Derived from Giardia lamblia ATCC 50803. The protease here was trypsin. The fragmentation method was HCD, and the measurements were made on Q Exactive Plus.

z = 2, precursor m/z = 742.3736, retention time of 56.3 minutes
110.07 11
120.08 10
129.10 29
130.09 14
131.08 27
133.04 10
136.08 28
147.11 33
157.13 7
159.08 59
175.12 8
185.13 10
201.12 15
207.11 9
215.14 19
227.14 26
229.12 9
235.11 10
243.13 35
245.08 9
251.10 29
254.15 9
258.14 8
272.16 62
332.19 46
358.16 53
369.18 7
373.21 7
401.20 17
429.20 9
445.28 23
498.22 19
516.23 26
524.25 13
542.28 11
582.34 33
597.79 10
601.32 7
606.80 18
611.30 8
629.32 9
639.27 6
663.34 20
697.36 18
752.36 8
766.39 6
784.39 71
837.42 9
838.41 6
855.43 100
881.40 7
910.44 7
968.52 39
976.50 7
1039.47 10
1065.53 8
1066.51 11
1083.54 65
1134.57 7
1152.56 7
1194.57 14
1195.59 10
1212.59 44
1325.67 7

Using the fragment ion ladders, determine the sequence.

Precursor (2+) at m/z 742.3736: neutral mass 1482.733 Da.

y ladder, starting at 19.018 for water plus a proton, read from the C-terminus:
y1 147.11: +128.09 = K
y3 332.19: +185.08 = tentatively A + N, or G + Q, order unknown
y4 445.28: +113.09 = L/I
y5 582.34: +137.06 = H
y6 697.36: +115.02 = D
y7 784.39: +87.03 = S
y8 855.43: +71.04 = A
y9 968.52: +113.09 = L/I
y10 1083.54: +115.02 = D
y11 1212.59: +129.05 = E
y12 1325.67: +113.08 = L/I
What remains between the final y ion and the whole peptide (MH+)? 158.07 = tentatively A + S, or G + T, order unknown

b-ion ladder, read starting at the N-terminus, from a single proton (1.007):
b2 159.08: +158.07 = tentatively A + S, or G + T, order unknown
b3 272.16: +113.08 = L/I
b4 401.20: +129.04 = E
b5 516.23: +115.03 = D
b6 629.32: +113.09 = L/I
b 1039.47: +410.15 = a gap, not read here
b 1152.56: +113.09 = L/I
From the last b ion to the whole peptide (MH+, less water): 313.17 = a gap, not read here

So far the sequence reads [158.07 Da]LEDLASDHL[185.08 Da]K, with masses in place of the unread parts. L stands for leucine or isoleucine, which have the same mass.

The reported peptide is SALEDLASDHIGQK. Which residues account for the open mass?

158.07 Da is SA, whose residues add up to 158.069.
185.08 Da is GQ, whose residues add up to 185.080.
Total: 1482.731 Da calculated, 1482.733 Da from the precursor.

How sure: very high, 99%
Peak annotations: y8 at 855.43; y7 at 784.39; y10 at 1083.54; b3 at 272.16; b2 at 159.08; internal LED at 358.16; y3 at 332.19; y11 at 1212.59; y9 at 968.52; internal LE at 243.13; y5 at 582.34; y1 at 147.11; y1-H2O at 129.10; a2 at 131.08; b5 at 516.23; y4 at 445.28; y12²⁺ at 663.34; internal LE-CO at 215.14; b5-H2O at 498.22; y11²⁺ at 606.80; y6 at 697.36; b4 at 401.20; internal DL-CO at 201.12; y1-NH3 at 130.09; y11-H2O at 1194.57; y10-NH3 at 1066.51; y10²⁺ at 542.28; immonium H at 110.07; y11-H2O²⁺ at 597.79; internal AL at 185.13; b10 at 1039.47; b6 at 629.32; internal DL at 229.12; y8-H2O at 837.42; internal ED at 245.08; b3-H2O at 254.15; internal ALED at 429.20; b6-H2O at 611.30; y10-H2O at 1065.53; y2-NH3 at 258.14; a6 at 601.32; internal AL-CO at 157.13; a4 at 373.21; b11 at 1152.56; y12 at 1325.67; y8-NH3 at 838.41